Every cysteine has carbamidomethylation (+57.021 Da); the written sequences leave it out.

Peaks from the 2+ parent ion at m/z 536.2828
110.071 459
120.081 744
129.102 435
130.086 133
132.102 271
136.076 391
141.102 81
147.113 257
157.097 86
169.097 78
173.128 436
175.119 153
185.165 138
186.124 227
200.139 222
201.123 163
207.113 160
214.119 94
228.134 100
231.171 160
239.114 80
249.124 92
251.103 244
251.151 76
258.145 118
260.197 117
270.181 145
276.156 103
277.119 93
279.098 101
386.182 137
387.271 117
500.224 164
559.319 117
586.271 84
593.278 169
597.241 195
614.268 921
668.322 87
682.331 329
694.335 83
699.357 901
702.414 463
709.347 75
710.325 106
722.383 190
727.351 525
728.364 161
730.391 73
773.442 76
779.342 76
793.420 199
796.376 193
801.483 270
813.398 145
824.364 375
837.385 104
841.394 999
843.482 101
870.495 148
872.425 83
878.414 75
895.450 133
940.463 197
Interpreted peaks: y1 = 132.102, y2 = 231.171, b2 = 249.124, b3 = 386.182, b4 = 500.224, b5 = 614.268, b6 = 727.351, b7 = 841.394, b8 = 940.463, b5-NH3 = 597.241, b6-H2O = 709.347, b6-NH3 = 710.325, b7-NH3 = 824.364, a5 = 586.271, a6 = 699.357, a7 = 813.398, Imm-H = 110.071, Imm-F = 120.081
Proposed peptide: FTHNNINVL
Confidence in the match: confident, 99%
Modified residues: none | Theoretical neutral mass: 1070.5509 Da | Precursor mass error: +0.1 ppm | Peptide ends: one end was not made by the enzyme

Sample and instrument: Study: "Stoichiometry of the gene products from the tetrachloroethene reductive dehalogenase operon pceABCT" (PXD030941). Proteins were cut into peptides with trypsin. Run on Orbitrap Exploris 480.